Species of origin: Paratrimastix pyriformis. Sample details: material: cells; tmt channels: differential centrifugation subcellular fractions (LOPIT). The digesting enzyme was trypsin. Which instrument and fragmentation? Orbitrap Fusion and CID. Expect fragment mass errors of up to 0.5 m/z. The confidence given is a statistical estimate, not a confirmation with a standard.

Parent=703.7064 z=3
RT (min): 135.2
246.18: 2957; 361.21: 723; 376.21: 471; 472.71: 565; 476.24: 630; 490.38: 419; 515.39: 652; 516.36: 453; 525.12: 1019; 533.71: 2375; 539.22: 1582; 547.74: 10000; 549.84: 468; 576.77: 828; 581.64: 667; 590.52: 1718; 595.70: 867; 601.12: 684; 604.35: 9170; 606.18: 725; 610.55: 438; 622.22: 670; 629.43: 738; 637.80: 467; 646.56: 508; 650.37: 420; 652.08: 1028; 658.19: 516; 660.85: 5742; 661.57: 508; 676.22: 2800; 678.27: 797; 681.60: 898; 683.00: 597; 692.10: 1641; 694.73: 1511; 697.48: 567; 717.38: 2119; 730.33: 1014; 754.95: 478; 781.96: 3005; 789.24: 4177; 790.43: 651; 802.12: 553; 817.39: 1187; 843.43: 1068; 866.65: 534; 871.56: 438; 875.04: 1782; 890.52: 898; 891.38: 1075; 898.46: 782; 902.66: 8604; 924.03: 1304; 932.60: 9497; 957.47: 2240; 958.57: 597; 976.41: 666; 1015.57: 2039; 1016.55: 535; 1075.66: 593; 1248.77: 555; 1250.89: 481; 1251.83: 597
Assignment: [TMT6plex]-LEEELNHLLLEADDAR 0.99
PTMs: a TMT 6/10/11-plex tag on the N-terminus; Formula: C88[13C]4H150N23[15N]O32; Error: +1.0 ppm; Matched intensity: 73%; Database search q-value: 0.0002; Protein: Regulator of MON1-CCZ1 complex N-terminal domain-containing protein (PAPYR_3464, A0ABQ8UPP9); Residues: 913-928; Stretches of unproven order: L1-E3, A15-R16
Marked peaks: 246.18 -> y2 +AR, 361.21 -> y3 +D, 476.24 -> y4 +D, 676.22 -> y6 +EA, 789.24 -> y7 +L, 902.66 -> y8 +L, 1015.57 -> y9 +L, 576.77 -> y10^2+ +H, 754.95 -> y13^2+ +ELN, 601.12 -> b3 +[TMT6plex]-LEE, 730.33 -> b4 +E, 843.43 -> b5 +L, 957.47 -> b6 +N, 547.74 -> b7^2+ +H, 604.35 -> b8^2+ +L, 660.85 -> b9^2+ +L, 717.38 -> b10^2+ +L, 781.96 -> b11^2+ +E, 817.39 -> b12^2+ +A, 932.60 -> b14^2+ +DD, 658.19 -> y6-H2O, 681.60 -> y12-H2O^2+, 652.08 -> b9-H2O^2+, 595.70 -> b8-H2O^2+ or b8-NH3^2+, 875.04 -> b13^2+ or y15-H2O^2+, 790.43 -> y7 iso1, 958.57 -> b6 iso1, 1016.55 -> y9 iso1